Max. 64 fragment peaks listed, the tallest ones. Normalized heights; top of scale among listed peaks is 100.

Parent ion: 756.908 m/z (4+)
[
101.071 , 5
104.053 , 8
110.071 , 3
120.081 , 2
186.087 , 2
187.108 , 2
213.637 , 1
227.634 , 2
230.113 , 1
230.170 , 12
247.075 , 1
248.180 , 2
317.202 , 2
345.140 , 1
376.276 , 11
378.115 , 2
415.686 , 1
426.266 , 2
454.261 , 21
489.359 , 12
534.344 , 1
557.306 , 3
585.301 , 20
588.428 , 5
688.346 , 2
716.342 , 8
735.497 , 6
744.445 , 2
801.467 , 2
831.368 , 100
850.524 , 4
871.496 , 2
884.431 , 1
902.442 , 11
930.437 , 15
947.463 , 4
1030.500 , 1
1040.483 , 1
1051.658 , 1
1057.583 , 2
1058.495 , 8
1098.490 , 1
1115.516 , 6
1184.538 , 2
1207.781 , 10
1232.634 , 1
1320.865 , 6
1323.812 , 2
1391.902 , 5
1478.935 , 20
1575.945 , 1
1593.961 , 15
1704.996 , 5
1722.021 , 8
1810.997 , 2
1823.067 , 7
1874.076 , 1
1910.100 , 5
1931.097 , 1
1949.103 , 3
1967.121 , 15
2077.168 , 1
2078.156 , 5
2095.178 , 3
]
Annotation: 376.276 is y1 +K[+229.1629]; 489.359 is y2 +L; 588.428 is y3 +V; 735.497 is y4 +F; 850.524 is y5 +D; 1207.781 is y6 +K[+229.1629]; 1320.865 is y7 +I; 1391.902 is y8 +A; 1478.935 is y9 +S; 1593.961 is y10 +D; 1722.021 is y11 +Q; 1823.067 is y12 +T; 1910.100 is y13 +S; 1967.121 is y14 +G; 2095.178 is y15 +Q; 317.202 is b1 +[+229.1629]-S; 454.261 is b2 +H; 227.634 is b2²⁺; 585.301 is b3 +M; 716.342 is b4 +M; 831.368 is b5 +D; 930.437 is b6 +V; 1058.495 is b7 +Q; 1115.516 is b8 +G; 1575.945 is y10-H2O; 1704.996 is y11-NH3; 1949.103 is y14-H2O; 2077.168 is y15-H2O; 2078.156 is y15-NH3; 1040.483 is b7-H2O; 1098.490 is b8-NH3; 1184.538 is b9-H2O; 426.266 is a2; 557.306 is a3; 688.346 is a4; 902.442 is a6; 1030.500 is a7; 186.087 is int QG; 230.113 is int TQ; 247.075 is int MD; 345.140 is int TQD; 378.115 is int MMD; 101.071 is imm. Q; 104.053 is imm. M; 110.071 is imm. H; 120.081 is imm. F; 230.170 is tag ion
Peptide call: [+229.1629]-SHMMDVQGSTQDSAIK[+229.1629]DFVLK[+229.1629] [confident, 99%]
Modified residues: a TMT 6/10/11-plex tag on the N-terminus, a TMT 6/10/11-plex tag on K16 and a TMT 6/10/11-plex tag on K21 | Calculated monoisotopic mass: 3023.6029 Da | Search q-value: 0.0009 | From protein: Protein disulfide-isomerase A4 (PDIA4, P13667) | Organism: Homo sapiens | Neutral mass: 3023.603 Da

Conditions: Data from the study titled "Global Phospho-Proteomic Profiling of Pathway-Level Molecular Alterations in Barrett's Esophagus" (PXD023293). organism=Homo sapiens. The protease used was trypsin. For these measurements the instrument was Q Exactive HF-X. Fragment m/z values are singly charged equivalents where a charge could be assigned, and as recorded otherwise.